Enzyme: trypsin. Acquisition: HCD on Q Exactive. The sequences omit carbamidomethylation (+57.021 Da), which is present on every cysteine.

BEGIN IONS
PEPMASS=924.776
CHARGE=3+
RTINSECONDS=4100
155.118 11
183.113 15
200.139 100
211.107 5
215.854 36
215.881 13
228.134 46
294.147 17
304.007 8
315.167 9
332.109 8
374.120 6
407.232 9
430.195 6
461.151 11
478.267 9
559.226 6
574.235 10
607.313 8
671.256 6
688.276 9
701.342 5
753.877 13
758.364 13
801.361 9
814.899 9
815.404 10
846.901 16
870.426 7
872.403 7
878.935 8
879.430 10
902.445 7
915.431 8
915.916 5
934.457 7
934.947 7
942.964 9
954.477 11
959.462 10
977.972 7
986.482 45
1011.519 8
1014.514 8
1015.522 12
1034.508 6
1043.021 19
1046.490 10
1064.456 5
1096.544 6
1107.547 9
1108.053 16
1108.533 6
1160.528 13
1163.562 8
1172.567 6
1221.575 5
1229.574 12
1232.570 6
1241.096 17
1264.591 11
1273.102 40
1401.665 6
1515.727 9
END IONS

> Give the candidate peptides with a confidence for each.
NLSDEEISQQLNQLNSSHQEAIM(ox)K (prob. 0.99)

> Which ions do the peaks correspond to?
200.139 a2 | 211.107 b2-NH3 | 228.134 b2 | 294.147 y2 | 315.167 b3 | 332.109 SDE internal | 374.120 DEE internal | 407.232 y3 | 430.195 b4 | 461.151 SDEE internal | 478.267 y4 | 559.226 b5 | 607.313 y5 | 671.256 b6-NH3 | 688.276 b6 | 701.342 y12 2+ | 758.364 y13 2+ | 801.361 b7 | 814.899 y14 2+ | 815.404 y14 2+ 13C | 870.426 y15-NH3 2+ | 878.935 y15 2+ | 879.430 y15 2+ 13C | 934.457 y16-NH3 2+ | 942.964 y16 2+ | 954.477 y17-CH4SO 2+ | 959.462 y8 | 977.972 y17-NH3 2+ | 986.482 y17 2+ | 1034.508 y18-NH3 2+ | 1043.021 y18 2+ | 1046.490 y9 | 1107.547 y19 2+ | 1108.053 y19 2+ 13C | 1160.528 y10 | 1163.562 y20-NH3 2+ | 1229.574 y21 2+ | 1241.096 y22-CH4SO 2+ | 1264.591 y22-NH3 2+ | 1273.102 y22 2+ | 1401.665 y12 | 1515.727 y13

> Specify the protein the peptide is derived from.
COMM domain containing 8 (COMMD8, F1N7D3), residues 102 to 125.

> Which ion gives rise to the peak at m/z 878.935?
At m/z 878.935 the ion is y15 2+, which denotes the last 15 residues (QLNQLNSSHQEAIMK), charge 2+.